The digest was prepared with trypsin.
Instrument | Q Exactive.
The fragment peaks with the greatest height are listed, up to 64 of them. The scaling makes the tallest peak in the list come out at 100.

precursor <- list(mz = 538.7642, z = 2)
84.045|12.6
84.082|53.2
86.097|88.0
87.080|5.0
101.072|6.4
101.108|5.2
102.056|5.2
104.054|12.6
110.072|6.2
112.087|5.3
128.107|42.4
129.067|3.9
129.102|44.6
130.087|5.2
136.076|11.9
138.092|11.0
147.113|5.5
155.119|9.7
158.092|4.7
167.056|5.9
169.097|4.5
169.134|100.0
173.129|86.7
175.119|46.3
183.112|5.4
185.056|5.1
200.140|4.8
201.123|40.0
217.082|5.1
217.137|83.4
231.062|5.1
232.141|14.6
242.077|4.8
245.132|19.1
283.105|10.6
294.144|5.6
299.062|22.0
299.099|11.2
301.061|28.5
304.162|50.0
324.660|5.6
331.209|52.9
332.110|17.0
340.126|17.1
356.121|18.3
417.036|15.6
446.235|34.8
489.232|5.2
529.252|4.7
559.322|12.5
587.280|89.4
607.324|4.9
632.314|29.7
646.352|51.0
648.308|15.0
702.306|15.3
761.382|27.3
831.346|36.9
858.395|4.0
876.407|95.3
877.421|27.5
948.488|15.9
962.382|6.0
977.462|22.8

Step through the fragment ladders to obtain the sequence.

A neutral mass of 1075.514 Da follows from the precursor at m/z 538.7642 with charge 2+.

The y series goes from the C-terminus, and its starting value is water plus a proton (19.018):
y1 175.119: +156.101 = R
y2 232.141: +57.022 = G
y3 331.209: +99.068 = V
y4 446.235: +115.026 = D
y5 559.322: +113.087 = L/I
y6 646.352: +87.030 = S
y7 761.382: +115.030 = D
y8 876.407: +115.025 = D
y9 977.462: +101.055 = T
From the last y ion up to MH+: 99.06 = V

The spectrum is assigned to VTDDSIDVGR, calculated mass 1075.515 Da. Telling L from I takes more than these masses.

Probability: 99%
Peak assignments: 876.407 (y8); 86.097 (immonium L/I); 173.129 (a2); 331.209 (y3); 646.352 (y6); 175.119 (y1); 201.123 (b2); 446.235 (y4); 761.382 (y7); 977.462 (y9); 332.110 (TDD internal); 232.141 (y2); 559.322 (y5); 183.112 (b2-18); 112.087 (immonium R-17); 489.232 (y9(2+)); 158.092 (y1-17); 858.395 (y8-18)